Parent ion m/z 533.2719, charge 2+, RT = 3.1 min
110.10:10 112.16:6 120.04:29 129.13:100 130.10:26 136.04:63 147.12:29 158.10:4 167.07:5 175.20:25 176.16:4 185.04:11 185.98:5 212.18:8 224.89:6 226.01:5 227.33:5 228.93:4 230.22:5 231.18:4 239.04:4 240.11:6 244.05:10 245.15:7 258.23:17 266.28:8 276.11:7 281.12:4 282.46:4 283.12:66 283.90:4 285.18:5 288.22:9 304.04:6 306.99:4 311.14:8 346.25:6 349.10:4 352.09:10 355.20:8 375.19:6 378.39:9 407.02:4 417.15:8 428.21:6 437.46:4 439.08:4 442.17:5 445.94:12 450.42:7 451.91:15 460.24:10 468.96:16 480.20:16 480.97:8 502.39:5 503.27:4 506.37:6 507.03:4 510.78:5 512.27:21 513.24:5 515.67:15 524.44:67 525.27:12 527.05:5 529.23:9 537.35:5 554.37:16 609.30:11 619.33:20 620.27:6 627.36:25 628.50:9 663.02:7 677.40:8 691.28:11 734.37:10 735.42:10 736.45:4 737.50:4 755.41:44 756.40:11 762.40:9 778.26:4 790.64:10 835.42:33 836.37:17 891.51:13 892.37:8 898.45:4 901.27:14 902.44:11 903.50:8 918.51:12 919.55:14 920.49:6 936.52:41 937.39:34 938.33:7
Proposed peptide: YFKDHVEK (0.99)
Modified residues: none
Calculated mass: 1064.5291 Da
Matched intensity: 42%
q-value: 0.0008
Source protein: Kelch-like protein 41 (KLHL41, O60662)
Taxon: Homo sapiens
Observed mass: 1064.529 Da
Residues whose order the peaks leave open: Y1-F2
Explained peaks: 147.12 y1 | 276.11 y2 | 375.19 y3 | 512.27 y4 | 627.36 y5 | 755.41 y6 | 378.39 y6^2 | 311.14 b2 | 554.37 b4 | 691.28 b5 | 919.55 b7 | 129.13 y1-H2O | 609.30 y5-H2O | 737.50 y6-H2O | 537.35 b4-NH3 | 283.12 a2 | 762.40 a6 | 891.51 a7 | 524.44 p-H2O^2 | 110.10 H immonium | 120.04 F immonium | 513.24 y4+i | 628.50 y5+i | 756.40 y6+i | 920.49 b7+i

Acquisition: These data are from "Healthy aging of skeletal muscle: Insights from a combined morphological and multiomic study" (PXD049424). The sample analysed here came from Homo sapiens. Sample details: material: skeletal muscle biopsy; clinical group: healthy (no neuromuscular disorder); extract: whole tissue protein lysate, tryptic digest. The digest was prepared with trypsin. MS instrument: Orbitrap Fusion Lumos | fragmentation: HCD. Fragments were measured at unit resolution, so match them within 0.5 m/z.